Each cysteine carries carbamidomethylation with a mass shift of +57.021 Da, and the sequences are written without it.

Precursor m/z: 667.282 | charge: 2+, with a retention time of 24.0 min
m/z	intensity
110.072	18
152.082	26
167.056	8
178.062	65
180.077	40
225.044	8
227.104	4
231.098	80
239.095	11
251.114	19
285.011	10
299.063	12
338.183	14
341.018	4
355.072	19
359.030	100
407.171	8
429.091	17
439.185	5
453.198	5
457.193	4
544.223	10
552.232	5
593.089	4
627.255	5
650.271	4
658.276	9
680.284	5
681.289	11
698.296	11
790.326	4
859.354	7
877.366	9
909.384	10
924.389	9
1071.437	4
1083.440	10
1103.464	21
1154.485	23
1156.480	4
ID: [+42.0106]-HASSPMHSPEPD
Assignment confidence: 0.99
Modified residues: acetylation on the N-terminus; Calculated monoisotopic mass: 1332.5405 Da; Share of listed intensity explained: 50%; Cleavages seen: 7 of 11; Organism: Homo sapiens
Annotation:
110.072	18	imm. H
152.082	26	a1
167.056	8	unknown
178.062	65	unknown
180.077	40	b1
225.044	8	unknown
227.104	4	int PE
231.098	80	y2
239.095	11	unknown
251.114	19	b2
285.011	10	unknown
299.063	12	unknown
338.183	14	unknown
341.018	4	unknown
355.072	19	unknown
359.030	100	unknown
407.171	8	b4-H2O
429.091	17	unknown
439.185	5	b8²⁺
453.198	5	unknown
457.193	4	y4
544.223	10	y5
552.232	5	b10²⁺
593.089	4	unknown
627.255	5	unknown
650.271	4	unknown
658.276	9	precursor-H2O²⁺
680.284	5	unknown
681.289	11	y6
698.296	11	unknown
790.326	4	b7
859.354	7	b8-H2O
877.366	9	b8
909.384	10	y8
924.389	9	unknown
1071.437	4	unknown
1083.440	10	y10
1103.464	21	b10
1154.485	23	y11
1156.480	4	unknown

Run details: Biological source: Homo sapiens. MS/MS fragmentation: HCD.